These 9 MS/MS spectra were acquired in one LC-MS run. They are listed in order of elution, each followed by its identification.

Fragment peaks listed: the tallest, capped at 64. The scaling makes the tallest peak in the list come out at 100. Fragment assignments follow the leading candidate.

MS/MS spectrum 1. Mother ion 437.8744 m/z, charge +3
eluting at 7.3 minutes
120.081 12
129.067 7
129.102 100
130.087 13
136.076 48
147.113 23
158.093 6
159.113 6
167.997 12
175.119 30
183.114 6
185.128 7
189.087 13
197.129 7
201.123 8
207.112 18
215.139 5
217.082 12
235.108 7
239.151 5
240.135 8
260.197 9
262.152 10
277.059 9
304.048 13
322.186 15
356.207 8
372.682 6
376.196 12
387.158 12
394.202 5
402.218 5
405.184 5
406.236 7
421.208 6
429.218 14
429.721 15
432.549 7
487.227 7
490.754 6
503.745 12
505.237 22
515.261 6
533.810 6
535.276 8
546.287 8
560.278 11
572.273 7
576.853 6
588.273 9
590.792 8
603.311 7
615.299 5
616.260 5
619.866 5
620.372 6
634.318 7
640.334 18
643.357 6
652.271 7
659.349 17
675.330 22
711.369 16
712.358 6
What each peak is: 175.12 (y1), 262.15 (y2), 376.20 (y3), 505.24 (y4), 652.27 (y5), 158.09 (y1-NH3), 487.23 (y4-H2O), 588.27 (y5-CH4SO), 239.15 (b2-H2O), 240.14 (b2-NH3), 120.08 (b2-H2O++), 515.26 (b4-NH3)
Assignment: KQFQQM[Oxidation]ENSR (confidence 99%)

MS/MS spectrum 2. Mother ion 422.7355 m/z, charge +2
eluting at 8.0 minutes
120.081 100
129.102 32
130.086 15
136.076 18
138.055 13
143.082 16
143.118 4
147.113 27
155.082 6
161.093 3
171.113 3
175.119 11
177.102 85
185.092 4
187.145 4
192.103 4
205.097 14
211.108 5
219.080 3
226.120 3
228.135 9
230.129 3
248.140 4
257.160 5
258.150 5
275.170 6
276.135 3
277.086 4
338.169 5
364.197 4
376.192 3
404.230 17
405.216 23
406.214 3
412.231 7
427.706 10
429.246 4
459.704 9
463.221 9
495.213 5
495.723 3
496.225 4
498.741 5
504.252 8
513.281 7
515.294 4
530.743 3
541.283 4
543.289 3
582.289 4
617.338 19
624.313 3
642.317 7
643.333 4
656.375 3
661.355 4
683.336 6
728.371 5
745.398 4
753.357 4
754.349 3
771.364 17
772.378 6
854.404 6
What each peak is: 175.12 (y1), 376.19 (y3), 504.25 (y4), 617.34 (y5), 745.40 (y6), 228.14 (b2), 728.37 (y6-NH3), 364.20 (y6-H2O++), 211.11 (b2-NH3)
Assignment: VQIQSNR (confidence 90%)

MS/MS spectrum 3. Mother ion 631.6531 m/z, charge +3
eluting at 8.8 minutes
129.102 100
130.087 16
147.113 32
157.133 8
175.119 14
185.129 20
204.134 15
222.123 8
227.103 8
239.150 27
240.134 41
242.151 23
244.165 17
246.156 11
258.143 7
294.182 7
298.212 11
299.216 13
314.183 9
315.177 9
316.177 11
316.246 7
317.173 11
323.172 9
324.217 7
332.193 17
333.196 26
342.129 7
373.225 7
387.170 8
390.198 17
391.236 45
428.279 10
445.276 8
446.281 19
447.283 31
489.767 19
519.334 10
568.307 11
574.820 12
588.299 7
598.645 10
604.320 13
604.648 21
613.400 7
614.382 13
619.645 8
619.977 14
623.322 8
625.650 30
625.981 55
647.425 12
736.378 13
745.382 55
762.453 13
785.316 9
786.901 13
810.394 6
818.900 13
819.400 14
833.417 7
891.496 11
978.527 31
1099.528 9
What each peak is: 147.11 (y1), 294.18 (y2), 391.24 (y3), 519.33 (y4), 647.43 (y5), 324.22 (y5++), 762.45 (y6), 891.50 (y7), 978.53 (y8), 489.77 (y8++), 574.82 (y10++), 745.38 (y13++), 818.90 (y14++), 129.10 (y1-H2O), 130.09 (y1-NH3), 373.23 (y3-H2O), 736.38 (y13-H2O++), 786.90 (y14-CH4SO++), 810.39 (y14-NH3++), 239.15 (b2-H2O), 240.13 (b2-NH3), 387.17 (b3-NH3), 785.32 (b7-NH3), 625.65 (precursor-H2O+++), 625.98 (precursor-NH3+++), 227.10 (int(PE)), 258.14 (int(GLS)), 342.13 (int(PED)), 819.40 (y14++ M+1)
Assignment: QKM[Oxidation]PEDGLSEDKKPFK (confidence 99%)

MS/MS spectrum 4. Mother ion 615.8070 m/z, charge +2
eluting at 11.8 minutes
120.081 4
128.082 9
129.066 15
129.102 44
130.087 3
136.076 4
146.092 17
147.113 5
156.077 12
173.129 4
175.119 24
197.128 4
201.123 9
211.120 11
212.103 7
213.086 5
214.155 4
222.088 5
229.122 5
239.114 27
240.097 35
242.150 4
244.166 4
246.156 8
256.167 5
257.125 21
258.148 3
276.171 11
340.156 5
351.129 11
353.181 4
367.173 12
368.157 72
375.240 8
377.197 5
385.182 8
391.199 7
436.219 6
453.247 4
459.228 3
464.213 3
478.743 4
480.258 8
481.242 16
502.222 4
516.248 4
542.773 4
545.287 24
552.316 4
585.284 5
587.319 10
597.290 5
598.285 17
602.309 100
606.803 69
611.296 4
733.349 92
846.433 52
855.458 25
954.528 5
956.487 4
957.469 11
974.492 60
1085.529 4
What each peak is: 175.12 (y1), 246.16 (y2), 377.20 (y3), 545.29 (y5), 602.31 (y6), 733.35 (y7), 846.43 (y8), 974.49 (y9), 257.13 (b2), 385.18 (b3), 585.28 (y6-NH3), 957.47 (y9-NH3), 1085.53 (y10-NH3), 239.11 (b2-H2O), 240.10 (b2-NH3), 368.16 (b3-NH3), 480.26 (b4-H2O), 481.24 (b4-NH3), 611.30 (b5-H2O), 606.80 (precursor-H2O++), 214.16 (int(QL-CO)), 242.15 (int(QL))
Assignment: QQQLMGPAMAR (confidence 99%)

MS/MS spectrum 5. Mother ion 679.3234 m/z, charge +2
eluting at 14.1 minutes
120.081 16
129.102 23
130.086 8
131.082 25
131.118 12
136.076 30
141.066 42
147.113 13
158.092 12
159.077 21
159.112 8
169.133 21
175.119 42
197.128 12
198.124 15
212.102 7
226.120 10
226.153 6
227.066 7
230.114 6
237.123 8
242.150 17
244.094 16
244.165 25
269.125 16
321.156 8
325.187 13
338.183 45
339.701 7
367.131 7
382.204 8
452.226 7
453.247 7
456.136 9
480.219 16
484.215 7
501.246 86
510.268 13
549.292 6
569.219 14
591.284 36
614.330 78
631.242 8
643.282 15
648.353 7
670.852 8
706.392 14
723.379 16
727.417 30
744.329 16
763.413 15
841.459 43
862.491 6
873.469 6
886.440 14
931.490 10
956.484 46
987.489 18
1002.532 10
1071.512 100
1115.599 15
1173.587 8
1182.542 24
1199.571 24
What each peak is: 175.12 (y1), 338.18 (y2), 501.25 (y3), 614.33 (y4), 727.42 (y5), 841.46 (y6), 956.48 (y7), 1071.51 (y8), 1199.57 (y9), 159.08 (b2), 158.09 (y1-NH3), 321.16 (y2-NH3), 484.22 (y3-NH3), 1182.54 (y9-NH3), 591.28 (y9-H2O++), 141.07 (b2-H2O), 269.13 (b3-H2O), 131.08 (a2), 212.10 (int(TQ-H2O)), 230.11 (int(TQ)), 244.09 (int(QD)), 136.08 (Imm-Y)
Assignment: GTQDDNLLYYR (confidence 99%)

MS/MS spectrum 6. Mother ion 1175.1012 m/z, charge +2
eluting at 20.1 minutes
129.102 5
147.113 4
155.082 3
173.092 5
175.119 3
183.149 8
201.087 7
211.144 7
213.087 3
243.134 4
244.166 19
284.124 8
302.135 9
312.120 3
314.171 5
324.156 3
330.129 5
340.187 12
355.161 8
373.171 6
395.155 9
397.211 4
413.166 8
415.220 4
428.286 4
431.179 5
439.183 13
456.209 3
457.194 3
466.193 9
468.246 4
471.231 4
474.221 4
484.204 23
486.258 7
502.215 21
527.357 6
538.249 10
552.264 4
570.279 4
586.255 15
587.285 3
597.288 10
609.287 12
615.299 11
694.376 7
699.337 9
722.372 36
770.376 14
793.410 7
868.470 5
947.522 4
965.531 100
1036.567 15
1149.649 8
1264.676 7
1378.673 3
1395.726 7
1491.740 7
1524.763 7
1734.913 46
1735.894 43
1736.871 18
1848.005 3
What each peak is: 147.11 (y1), 244.17 (y2), 428.29 (y4), 527.36 (y5), 868.47 (y8), 965.53 (y9), 1036.57 (y10), 1149.65 (y11), 1264.68 (y12), 1395.73 (y13), 1524.76 (y14), 1734.91 (y16), 201.09 (b2), 330.13 (b3), 431.18 (b4), 502.22 (b5), 615.30 (b6), 129.10 (y1-H2O), 947.52 (y9-H2O), 312.12 (b3-H2O), 413.17 (b4-H2O), 484.20 (b5-H2O), 597.29 (b6-H2O), 173.09 (a2), 302.14 (a3), 474.22 (a5), 183.15 (int(LP-CO)), 211.14 (int(LP)), 243.13 (int(IE)), 324.16 (int(PPE)), 340.19 (int(PIE)), 373.17 (int(AETA)), 397.21 (int(DLAP)), 415.22 (int(ETAL)), 439.18 (int(PPED)), 471.23 (int(PIEM)), 538.25 (int(PPEDV)), 586.26 (int(PIEMD)), 609.29 (int(PPEDVA)), 699.34 (int(PIEMDL))
Assignment: EAETALPIEMDLAPPEDVALPK (confidence 99%)

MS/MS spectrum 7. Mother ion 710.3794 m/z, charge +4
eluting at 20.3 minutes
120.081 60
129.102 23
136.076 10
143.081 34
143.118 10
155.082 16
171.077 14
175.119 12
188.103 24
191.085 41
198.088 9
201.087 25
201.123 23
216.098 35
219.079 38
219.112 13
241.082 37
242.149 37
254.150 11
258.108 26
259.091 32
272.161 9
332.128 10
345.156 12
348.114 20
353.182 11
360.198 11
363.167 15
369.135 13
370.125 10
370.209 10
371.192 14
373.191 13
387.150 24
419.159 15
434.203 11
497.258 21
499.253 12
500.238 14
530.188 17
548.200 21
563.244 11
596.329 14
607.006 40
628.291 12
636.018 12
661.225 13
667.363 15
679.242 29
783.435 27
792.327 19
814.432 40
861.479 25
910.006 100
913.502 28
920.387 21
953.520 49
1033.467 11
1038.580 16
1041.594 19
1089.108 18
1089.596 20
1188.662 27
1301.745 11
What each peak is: 175.12 (y1), 360.20 (y3), 497.26 (y4), 596.33 (y5), 667.36 (y6), 814.43 (y7), 913.50 (y8), 1041.59 (y9), 1188.66 (y10), 1301.75 (y11), 783.44 (y13++), 861.48 (y15++), 910.01 (y16++), 607.01 (y16+++), 953.52 (y17++), 636.02 (y17+++), 1038.58 (y19++), 1089.11 (y20++), 216.10 (b2), 363.17 (b3), 434.20 (b4), 563.24 (b5), 198.09 (b2-H2O), 345.16 (b3-H2O), 188.10 (a2), 155.08 (int(PG)), 201.09 (int(AE)), 201.12 (int(VT)), 219.11 (int(FA)), 254.15 (int(PGV)), 272.16 (int(TGL)), 120.08 (Imm-F), 136.08 (Imm-Y)
Assignment: NTFAEVTGLSPGVTYLFKVFAVHQGR (confidence 99%)

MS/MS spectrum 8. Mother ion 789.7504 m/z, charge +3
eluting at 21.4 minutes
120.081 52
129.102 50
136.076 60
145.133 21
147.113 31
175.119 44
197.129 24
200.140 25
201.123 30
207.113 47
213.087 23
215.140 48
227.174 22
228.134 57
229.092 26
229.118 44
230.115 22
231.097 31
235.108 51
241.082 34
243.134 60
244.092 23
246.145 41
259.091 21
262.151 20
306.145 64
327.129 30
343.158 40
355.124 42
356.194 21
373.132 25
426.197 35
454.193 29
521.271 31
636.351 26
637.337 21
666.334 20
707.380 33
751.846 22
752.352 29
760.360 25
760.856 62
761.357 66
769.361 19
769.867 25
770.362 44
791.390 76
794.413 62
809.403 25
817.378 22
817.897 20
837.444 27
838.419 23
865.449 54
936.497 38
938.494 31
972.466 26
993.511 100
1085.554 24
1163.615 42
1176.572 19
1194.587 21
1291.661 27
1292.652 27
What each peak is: 175.12 (y1), 262.15 (y2), 636.35 (y5), 707.38 (y6), 794.41 (y7), 865.45 (y8), 936.50 (y9), 993.51 (y10), 1163.62 (y12), 1291.66 (y13), 235.11 (b2), 306.15 (b3), 637.34 (y13-H2O++), 837.44 (y17-H2O++), 207.11 (a2), 228.13 (int(AVG)), 230.12 (int(AAS)), 356.19 (int(QGLG)), 120.08 (Imm-F)
Assignment: SFAVGTLAESIQGLGAASAQFVSR (confidence 99%)

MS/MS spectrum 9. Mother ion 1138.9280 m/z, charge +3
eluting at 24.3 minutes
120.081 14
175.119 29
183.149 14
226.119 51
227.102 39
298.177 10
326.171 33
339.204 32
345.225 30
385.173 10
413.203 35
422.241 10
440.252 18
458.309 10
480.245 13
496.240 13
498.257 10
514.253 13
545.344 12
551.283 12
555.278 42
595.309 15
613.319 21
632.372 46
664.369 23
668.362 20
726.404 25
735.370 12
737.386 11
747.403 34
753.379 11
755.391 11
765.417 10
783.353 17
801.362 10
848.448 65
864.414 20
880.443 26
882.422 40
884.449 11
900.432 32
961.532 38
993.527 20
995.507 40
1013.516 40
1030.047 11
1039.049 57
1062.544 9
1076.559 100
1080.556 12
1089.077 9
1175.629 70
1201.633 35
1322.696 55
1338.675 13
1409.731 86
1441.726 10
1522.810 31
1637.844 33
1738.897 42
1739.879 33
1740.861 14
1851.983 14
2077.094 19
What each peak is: 175.12 (y1), 345.23 (y3), 458.31 (y4), 545.34 (y5), 632.37 (y6), 747.40 (y7), 848.45 (y8), 961.53 (y9), 1076.56 (y10), 1175.63 (y11), 1322.70 (y12), 1409.73 (y13), 1522.81 (y14), 1637.84 (y15), 1738.90 (y16), 1851.98 (y17), 2077.09 (y19), 1039.05 (y19++), 1201.63 (y22++), 385.17 (b4), 498.26 (b5), 801.36 (b8), 900.43 (b9), 1013.52 (b10), 1338.68 (b13), 1030.05 (y19-H2O++), 480.25 (b5-H2O), 783.35 (b8-H2O), 882.42 (b9-H2O), 995.51 (b10-H2O), 226.12 (int(PQ)), 227.10 (int(PE)), 298.18 (int(PIS)), 326.17 (int(PEV)), 339.20 (int(PQL)), 413.20 (int(PISD)), 440.25 (int(PQLT)), 514.25 (int(PISDT)), 551.28 (int(PEVPQ)), 555.28 (int(PQLTD)), 613.32 (int(PISDTV)), 664.37 (int(PEVPQL)), 668.36 (int(PQLTDL)), 120.08 (Imm-F)
Assignment: ESAPISDTVIPEVPQLTDLSFVDITDSSIGLR (confidence 99%)

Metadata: Single run from the rat cardiomyoblast cell line H9c2, labelled GA. Sample conditions: strain: H9c2. Enzyme: trypsin. Fragmentation was carried out by HCD.